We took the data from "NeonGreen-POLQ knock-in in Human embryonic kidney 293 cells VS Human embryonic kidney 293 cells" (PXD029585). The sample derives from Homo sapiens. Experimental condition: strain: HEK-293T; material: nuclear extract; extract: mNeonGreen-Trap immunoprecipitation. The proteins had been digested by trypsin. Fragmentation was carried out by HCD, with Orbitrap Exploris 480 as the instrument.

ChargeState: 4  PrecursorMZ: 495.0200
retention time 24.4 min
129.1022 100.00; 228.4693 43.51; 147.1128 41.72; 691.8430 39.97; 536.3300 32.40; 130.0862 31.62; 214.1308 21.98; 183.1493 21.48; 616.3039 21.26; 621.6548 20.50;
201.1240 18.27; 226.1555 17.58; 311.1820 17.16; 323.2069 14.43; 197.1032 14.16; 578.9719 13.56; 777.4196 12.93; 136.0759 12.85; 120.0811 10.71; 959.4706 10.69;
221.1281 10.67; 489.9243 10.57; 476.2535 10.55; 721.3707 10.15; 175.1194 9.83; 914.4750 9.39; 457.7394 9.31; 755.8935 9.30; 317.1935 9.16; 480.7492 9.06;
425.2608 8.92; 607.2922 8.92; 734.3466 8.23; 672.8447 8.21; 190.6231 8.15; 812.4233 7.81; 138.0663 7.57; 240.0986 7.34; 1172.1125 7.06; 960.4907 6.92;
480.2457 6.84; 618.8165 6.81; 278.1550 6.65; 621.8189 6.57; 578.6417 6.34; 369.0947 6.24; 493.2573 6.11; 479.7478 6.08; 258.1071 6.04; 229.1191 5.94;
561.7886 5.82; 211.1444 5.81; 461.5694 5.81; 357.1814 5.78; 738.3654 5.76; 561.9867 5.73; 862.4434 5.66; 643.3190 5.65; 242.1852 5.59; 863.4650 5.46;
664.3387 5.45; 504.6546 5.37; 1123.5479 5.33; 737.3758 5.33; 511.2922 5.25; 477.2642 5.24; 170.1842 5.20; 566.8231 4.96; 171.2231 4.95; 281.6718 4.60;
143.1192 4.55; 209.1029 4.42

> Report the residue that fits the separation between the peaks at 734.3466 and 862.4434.
Observed difference: 128.0968. Matching residue: lysine (K). Residue mass: 128.0950.

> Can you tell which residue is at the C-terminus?
K (lysine).

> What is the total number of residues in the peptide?
Residues: 19.

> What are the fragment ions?
y1 +K: 147.1128
y2 +M: 278.1550
y4 +PT: 476.2535
y6 +EE: 734.3466
y7 +K: 862.4434
y8^2 +P: 480.2457
y12^2: 616.3039
y13^2 +L: 672.8447
y14^2 +P: 721.3707
b2 +GR: 214.1308
b3 +P: 311.1820
b5 +PK: 536.3300
b6^2 +P: 317.1935
y1-H2O: 129.1022
y1-NH3: 130.0862
y12-H2O^2: 607.2922
y13-NH3^2: 664.3387
b2-NH3: 197.1032
internal PPK: 323.2069

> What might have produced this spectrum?
GRPPKPLGGGTPKEEPTMK - almost certain

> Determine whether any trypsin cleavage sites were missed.
The enzyme failed to cut after K13, giving a count of 1.

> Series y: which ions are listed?
y1, y2, y4, y6, y7, y8, y12, y13 and y14.

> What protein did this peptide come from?
Sister chromatid cohesion protein PDS5 homolog B (PDS5B, Q9NTI5), residues 1291 to 1309.